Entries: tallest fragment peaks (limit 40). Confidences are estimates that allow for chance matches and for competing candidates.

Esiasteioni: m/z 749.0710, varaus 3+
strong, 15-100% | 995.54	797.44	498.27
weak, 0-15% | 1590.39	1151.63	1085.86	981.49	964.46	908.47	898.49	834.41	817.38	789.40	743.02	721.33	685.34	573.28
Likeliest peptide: FNGLAW[Dioxidation]LFLGVPTSSSLLYK
Estimated confidence: very weak, 35%
Precursor neutral mass: 2244.191 Da
Peak labels: {"y7": 797.44, "y8": 898.49, "y9": 995.54, "y9 2+": 498.27, "y11": 1151.63, "b6": 721.33, "b7": 834.41, "b8": 981.49, "b7-NH3": 817.38, "b8-NH3": 964.46, "internal PTSSSL": 573.28}

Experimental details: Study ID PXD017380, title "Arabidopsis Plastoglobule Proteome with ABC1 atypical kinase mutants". Sample source (organism): Arabidopsis thaliana. Sample conditions: strain: Col-0; time: 2.5 weeks growth; medium: soil, 16 hour photoperiod. The peptides come from proteins digested with trypsin. The mass spectrometer used for acquisition was Q Exactive.